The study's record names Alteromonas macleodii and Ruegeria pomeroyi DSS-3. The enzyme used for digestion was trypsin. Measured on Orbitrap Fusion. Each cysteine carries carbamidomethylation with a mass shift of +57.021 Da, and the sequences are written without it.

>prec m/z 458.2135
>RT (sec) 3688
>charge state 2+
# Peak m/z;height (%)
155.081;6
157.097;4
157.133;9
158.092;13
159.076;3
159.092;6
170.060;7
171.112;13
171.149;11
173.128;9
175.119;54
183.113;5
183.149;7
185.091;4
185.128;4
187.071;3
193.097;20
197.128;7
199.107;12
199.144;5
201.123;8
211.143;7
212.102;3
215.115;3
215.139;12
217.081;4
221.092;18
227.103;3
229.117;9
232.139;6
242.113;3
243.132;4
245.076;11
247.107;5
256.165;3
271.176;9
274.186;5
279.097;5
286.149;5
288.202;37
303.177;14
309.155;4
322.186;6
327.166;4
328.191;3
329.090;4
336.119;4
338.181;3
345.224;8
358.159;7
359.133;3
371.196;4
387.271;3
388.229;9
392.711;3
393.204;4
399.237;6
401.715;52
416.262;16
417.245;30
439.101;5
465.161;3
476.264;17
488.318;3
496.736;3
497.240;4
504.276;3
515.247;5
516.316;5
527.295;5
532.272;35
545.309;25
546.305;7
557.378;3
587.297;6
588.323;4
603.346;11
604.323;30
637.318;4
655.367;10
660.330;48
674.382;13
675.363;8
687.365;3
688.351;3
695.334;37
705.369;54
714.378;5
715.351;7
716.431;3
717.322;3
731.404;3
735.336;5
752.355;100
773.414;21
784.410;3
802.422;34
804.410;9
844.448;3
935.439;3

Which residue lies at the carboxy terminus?
Arginine, written R.

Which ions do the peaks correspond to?
752.355 [y6+]; 175.119 [y1+]; 695.334 [y5+]; 288.202 [y2+]; 532.272 [y4+]; 417.245 [y3+]; 193.097 [a2+]; 221.092 [b2+]; 158.092 [y1-NH3+]; 271.176 [y2-NH3+]; 358.159 [internal-DEL]; 399.237 [y3-H2O+]; 735.336 [y6-NH3+]; 515.247 [y4-NH3+]; 336.119 [internal-GYD]; 465.161 [internal-GYDE]

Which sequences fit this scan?
  YGYDELR (prob. 99%)
Likely interfering peptide: AALDEIAGR, 2+, precursor 458.24. Ions: 232.139 [y2+]; 256.165 [b3+]; 303.177 [y3+]; 416.262 [y4+]; 660.330 [y6+]; 773.414 [y7+]; 844.448 [y8+]